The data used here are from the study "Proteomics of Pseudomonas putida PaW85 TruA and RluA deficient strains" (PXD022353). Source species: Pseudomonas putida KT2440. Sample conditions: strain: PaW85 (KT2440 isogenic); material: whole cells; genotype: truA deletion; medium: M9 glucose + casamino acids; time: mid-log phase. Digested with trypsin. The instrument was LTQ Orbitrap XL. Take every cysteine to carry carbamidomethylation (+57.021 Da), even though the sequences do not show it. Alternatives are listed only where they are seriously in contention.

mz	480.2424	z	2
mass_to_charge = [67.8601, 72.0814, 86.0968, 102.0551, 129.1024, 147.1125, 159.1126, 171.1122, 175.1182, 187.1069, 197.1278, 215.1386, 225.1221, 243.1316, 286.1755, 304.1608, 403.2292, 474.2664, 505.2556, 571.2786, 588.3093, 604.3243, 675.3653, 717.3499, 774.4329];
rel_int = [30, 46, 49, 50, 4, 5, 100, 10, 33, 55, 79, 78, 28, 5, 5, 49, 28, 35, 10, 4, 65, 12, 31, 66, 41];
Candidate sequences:
1) ELENAVER (confidence 99%)
Cleavages seen: 6 of 7 | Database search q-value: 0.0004 | Protein: Alginate biosynthesis transcriptional regulatory protein AlgB (PP_4696, Q88DX2) | Organism: Pseudomonas putida | Precursor neutral mass: 958.470 Da | Order not shown by the fragments: E1-L2
Annotation: 175.12 y1, 304.16 y2, 403.23 y3, 474.27 y4, 588.31 y5, 717.35 y6, 243.13 b2, 571.28 y5-NH3, 225.12 b2-H2O, 102.06 a1, 215.14 a2, 171.11 internal-AV, 72.08 imm. V, 86.10 imm. L/I
Likely interfering peptide: SVVAVGTEAK [z=2] - 147.11 y1, 187.11 b2, 286.18 b3, 604.32 y6, 675.37 y7, 774.43 y8